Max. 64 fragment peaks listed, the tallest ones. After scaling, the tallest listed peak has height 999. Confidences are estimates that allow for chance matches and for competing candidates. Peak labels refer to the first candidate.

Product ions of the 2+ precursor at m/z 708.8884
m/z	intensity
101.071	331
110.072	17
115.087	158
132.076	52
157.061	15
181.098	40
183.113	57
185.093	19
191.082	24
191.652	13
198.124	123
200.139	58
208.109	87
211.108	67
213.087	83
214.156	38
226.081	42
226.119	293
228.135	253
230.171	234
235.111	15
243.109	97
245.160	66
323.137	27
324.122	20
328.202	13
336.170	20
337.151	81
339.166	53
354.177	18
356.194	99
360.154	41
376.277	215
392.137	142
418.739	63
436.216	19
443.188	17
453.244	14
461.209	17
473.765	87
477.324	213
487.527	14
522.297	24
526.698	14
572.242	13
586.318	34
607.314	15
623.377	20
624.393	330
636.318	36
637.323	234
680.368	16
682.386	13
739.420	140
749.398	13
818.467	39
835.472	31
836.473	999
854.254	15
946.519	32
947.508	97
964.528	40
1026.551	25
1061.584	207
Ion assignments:
376.277 y1 +K(+229.16)
477.324 y2 +T
624.393 y3 +F
739.420 y4 +D
836.473 y5 +P
418.739 y5^2
964.528 y6 +Q
1061.584 y7 +P
228.135 b2 +LN
356.194 b3 +Q
453.244 b4 +P
818.467 y5-H2O
946.519 y6-H2O
947.508 y6-NH3
473.765 y6-H2O^2
586.318 y8-H2O^2
211.108 b2-NH3
339.166 b3-NH3
436.216 b4-NH3
200.139 a2
328.202 a3
185.093 int PD-CO
198.124 int QP-CO
213.087 int PD
226.119 int QP
243.109 int NQ
354.177 int QPQ
360.154 int PDF
101.071 immonium Q
230.171 intact tag
Ranking:
1. LNQPQPDFTK(+229.16)	99%
Mods: a TMT 6/10/11-plex tag on K10; Formula: C61[13C]4H102N15[15N]O19; Calculated monoisotopic mass: 1415.7612 Da; From protein: Unconventional myosin-Id (Myo1d, Q5SYD0); Residues: 985-994; Species: Mus musculus; Residues whose order the peaks leave open: L1-N2

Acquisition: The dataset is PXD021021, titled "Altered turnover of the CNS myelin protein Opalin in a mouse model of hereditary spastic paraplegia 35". Biological source: Mus musculus. Recorded for this sample: material: brain myelin; mixed conditions: wild type and FA2H knockout at 6, 13 and 17 months. enzyme=trypsin. The mass spectrometer was LTQ Orbitrap Velos. Multiply charged fragments may be listed at their singly charged m/z, since the data were charge-deconvoluted.